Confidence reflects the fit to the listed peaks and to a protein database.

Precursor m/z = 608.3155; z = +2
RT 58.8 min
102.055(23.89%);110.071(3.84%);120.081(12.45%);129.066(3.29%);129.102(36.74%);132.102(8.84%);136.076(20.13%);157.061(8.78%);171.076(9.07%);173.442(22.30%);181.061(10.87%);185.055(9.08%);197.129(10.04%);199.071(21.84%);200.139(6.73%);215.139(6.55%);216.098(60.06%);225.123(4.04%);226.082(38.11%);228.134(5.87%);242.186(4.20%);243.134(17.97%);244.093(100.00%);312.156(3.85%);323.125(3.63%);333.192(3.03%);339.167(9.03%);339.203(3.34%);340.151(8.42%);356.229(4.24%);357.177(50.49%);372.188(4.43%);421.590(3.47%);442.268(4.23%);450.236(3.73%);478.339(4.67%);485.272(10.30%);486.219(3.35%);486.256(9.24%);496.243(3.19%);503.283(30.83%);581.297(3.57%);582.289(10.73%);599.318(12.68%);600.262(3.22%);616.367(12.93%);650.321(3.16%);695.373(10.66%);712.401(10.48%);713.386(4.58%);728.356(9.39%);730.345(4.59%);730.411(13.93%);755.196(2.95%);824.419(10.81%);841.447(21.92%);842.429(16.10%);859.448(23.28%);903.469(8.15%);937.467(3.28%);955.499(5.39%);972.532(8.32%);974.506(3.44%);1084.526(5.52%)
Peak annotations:
132.102 → y1+ +L
503.283 → y4+ +KNE
616.367 → y5+ +L
730.411 → y6+ +N
859.448 → y7+ +E
972.532 → y8+ +I
244.093 → b2+ +NE
357.177 → b3+ +I
486.219 → b4+ +E
600.262 → b5+ +N
841.447 → b7+ +LK
1084.526 → b9+ +NE
243.134 → y2-H2O+
485.272 → y4-H2O+
486.256 → y4-NH3+
712.401 → y6-H2O+
713.386 → y6-NH3+
842.429 → y7-NH3+
226.082 → b2-H2O+
339.167 → b3-H2O+
340.151 → b3-NH3+
824.419 → b7-NH3+
937.467 → b8-H2O+
216.098 → a2+
200.139 → internal-NL-CO
228.134 → internal-NL
242.186 → internal-LK
356.229 → internal-NLK
372.188 → internal-KNE
102.055 → immonium E
Best hit: NEIENLKNEL (0.99)
Modifications: none
Matched intensity: 65%
Bond coverage: 7 of 9
From protein: Centromere-associated protein E (CENPE, Q02224)
Taxon: Homo sapiens
Observed mass: 1214.616 Da

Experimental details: Origin (species): Homo sapiens. Digestion: none; peptides measured without protease treatment. What were the spectra measured on? Orbitrap Fusion.